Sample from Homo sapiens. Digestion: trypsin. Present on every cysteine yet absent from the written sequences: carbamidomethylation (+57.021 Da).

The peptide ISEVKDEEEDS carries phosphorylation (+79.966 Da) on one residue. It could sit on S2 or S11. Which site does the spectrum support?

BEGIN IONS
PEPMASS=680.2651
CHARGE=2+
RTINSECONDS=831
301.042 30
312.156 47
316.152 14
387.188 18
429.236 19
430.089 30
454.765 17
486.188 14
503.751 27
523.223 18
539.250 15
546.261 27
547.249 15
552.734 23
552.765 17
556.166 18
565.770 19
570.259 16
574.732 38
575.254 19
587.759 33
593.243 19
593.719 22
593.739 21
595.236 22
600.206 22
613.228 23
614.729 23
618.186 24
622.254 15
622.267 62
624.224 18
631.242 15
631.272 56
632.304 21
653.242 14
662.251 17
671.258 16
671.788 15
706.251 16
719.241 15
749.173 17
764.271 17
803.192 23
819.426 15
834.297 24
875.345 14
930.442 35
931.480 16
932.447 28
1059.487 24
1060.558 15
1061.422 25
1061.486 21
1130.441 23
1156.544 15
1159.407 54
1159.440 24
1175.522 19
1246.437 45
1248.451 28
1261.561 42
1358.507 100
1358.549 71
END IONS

ion(s): b10²⁺ at 587.759, b8 at 930.442 and y9 at 1159.407 | fits: S11 | does not fit: S2. The position is S11, as in ISEVKDEEEDS(ph).

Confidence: near certain
Fragment ions: 301.042 is y2, 312.156 is b3-H2O, 316.152 is int. SEV, 429.236 is b4, 430.089 is y3, 574.732 is y10-H3PO4²⁺, 587.759 is b10²⁺, 631.272 is p-H3PO4²⁺, 671.258 is p-H2O²⁺, 803.192 is y6, 930.442 is b8, 1059.487 is b9, 1061.422 is y9-H3PO4, 1159.407 is y9, 1246.437 is y10